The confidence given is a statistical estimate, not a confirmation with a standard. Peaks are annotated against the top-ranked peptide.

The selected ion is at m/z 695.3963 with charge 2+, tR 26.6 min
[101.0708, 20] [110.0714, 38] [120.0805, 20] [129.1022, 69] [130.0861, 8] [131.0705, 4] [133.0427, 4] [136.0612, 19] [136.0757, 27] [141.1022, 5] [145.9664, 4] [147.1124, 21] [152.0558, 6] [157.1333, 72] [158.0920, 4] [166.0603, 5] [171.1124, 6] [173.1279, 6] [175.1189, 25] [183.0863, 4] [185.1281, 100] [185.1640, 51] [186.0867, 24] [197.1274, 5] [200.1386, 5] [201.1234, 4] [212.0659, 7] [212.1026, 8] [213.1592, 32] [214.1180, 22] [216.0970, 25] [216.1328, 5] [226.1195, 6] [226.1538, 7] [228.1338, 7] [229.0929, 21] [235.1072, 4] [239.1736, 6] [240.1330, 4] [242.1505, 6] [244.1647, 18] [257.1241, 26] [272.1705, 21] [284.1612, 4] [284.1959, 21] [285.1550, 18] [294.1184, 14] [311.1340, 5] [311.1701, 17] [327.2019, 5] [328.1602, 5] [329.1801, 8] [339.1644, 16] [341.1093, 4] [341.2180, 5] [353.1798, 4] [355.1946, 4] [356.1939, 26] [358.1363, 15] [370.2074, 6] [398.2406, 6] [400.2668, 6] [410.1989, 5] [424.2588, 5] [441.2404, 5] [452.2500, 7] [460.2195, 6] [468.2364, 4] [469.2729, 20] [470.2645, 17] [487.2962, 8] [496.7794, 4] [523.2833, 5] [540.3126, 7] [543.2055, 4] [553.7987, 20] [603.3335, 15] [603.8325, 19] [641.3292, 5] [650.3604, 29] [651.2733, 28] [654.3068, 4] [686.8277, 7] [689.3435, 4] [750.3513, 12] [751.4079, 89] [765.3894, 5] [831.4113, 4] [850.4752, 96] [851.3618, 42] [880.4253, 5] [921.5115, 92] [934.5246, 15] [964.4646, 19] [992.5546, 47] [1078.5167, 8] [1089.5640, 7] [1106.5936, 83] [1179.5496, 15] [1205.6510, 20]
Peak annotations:
y1 175.1189
y2 272.1705
y3 400.2668
y4 487.2962
y5 650.3604
y6 751.4079
y7 850.4752
y8 921.5115
y9 992.5546
y9++ 496.7794
y10 1106.5936
y10++ 553.7987
y11 1205.6510
y11++ 603.3335
b2 185.1281
b3 284.1959
b4 398.2406
b5 469.2729
b6 540.3126
y1-NH3 158.0920
y4-NH3 470.2645
y10-NH3 1089.5640
b5-NH3 452.2500
b6-NH3 523.2833
a2 157.1333
int(AV) 171.1124
int(VT-CO) 173.1279
int(LV-CO) 185.1640
int(NA) 186.0867
int(VT) 201.1234
int(LV) 213.1592
int(VN) 214.1180
int(SK) 216.1328
int(KP) 226.1538
int(AAV) 242.1505
int(NAA) 257.1241
int(VNA) 285.1550
int(LVN) 327.2019
int(VNAA) 356.1939
imm Y 136.0757
y11++ 13C 603.8325
Proposed sequence: ALVNAAVTYSKPR
Conf.: 0.99
Other contenders: none in contention
PTMs: none; Precursor error: +0.3 ppm; Explained intensity: 63%; Bond coverage: 11 of 12; Protein: ATP synthase F(0) complex subunit g, mitochondrial (ATP5MG, O75964); Species: Homo sapiens

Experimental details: The biological source of the sample is Homo sapiens. Experimental condition: run type: fraction series; strain: HCCLM3; material: cells; health: hepatocellular carcinoma; method: Q Exactive, data-dependent LC-MS/MS. Ion dissociation was performed by HCD.